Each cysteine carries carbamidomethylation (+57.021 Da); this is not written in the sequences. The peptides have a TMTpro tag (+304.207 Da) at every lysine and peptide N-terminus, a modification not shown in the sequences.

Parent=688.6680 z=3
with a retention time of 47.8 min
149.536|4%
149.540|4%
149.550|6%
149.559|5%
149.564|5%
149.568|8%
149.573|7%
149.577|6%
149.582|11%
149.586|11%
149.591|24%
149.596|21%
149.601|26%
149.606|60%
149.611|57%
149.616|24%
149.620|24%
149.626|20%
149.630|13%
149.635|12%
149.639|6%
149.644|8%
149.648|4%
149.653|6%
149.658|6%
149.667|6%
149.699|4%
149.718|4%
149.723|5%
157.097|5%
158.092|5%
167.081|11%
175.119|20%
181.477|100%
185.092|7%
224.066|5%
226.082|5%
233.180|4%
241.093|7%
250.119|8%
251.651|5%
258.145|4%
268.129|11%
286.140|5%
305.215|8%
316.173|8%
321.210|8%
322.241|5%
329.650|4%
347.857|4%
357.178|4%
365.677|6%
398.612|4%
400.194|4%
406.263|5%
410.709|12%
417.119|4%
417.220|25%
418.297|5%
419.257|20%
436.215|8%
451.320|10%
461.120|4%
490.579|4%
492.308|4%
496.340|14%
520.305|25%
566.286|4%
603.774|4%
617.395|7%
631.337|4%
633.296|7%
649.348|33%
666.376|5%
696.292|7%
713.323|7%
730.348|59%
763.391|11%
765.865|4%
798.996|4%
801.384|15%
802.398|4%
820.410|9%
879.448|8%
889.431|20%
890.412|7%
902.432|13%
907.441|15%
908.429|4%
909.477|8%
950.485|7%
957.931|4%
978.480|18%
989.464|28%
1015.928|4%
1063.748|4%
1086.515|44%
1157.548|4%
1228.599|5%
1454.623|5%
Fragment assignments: 175.12 y1, 417.22 y3, 633.30 y5, 730.35 y6, 365.68 y6++, 801.38 y7, 902.43 y8, 989.46 y9, 1086.52 y10, 1157.55 y11, 419.26 b1, 520.31 b2, 649.35 b3, 763.39 b4, 820.41 b5, 907.44 b6, 978.48 b7, 158.09 y1-NH3, 400.19 y3-NH3, 713.32 y6-NH3, 631.34 b3-H2O, 802.40 b5-H2O, 889.43 b6-H2O, 890.41 b6-NH3, 492.31 a2, 879.45 a6, 950.49 a7, 268.13 int(PST-H2O), 286.14 int(PST), 357.18 int(APST), 305.22 cleaved tag
Candidates, best first: {"NTENGSAPSTAPTDQNR": "99%"}
Chemical formula: C76[13C]7H135N25[15N]2O34
Calculated mass: 2062.9840 Da
Mass error: -0.9 ppm
Backbone bonds with an ion: 14 of 16
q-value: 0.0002
From protein: E3 ubiquitin-protein ligase RNF126 (Rnf126, Q91YL2)
Taxon: Mus musculus
Observed mass: 2062.982 Da

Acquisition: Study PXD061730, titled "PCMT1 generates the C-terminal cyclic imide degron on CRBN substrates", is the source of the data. Species listed for the study: Homo sapiens and Mus musculus. Experimental condition: run type: fraction series; material: hippocampus; tmt channels: wild type and Crbn knockout mice (4 each); fraction: 4. Proteins were proteolysed with trypsin. Tandem mass spectra were obtained on Orbitrap Eclipse by means of HCD fragmentation.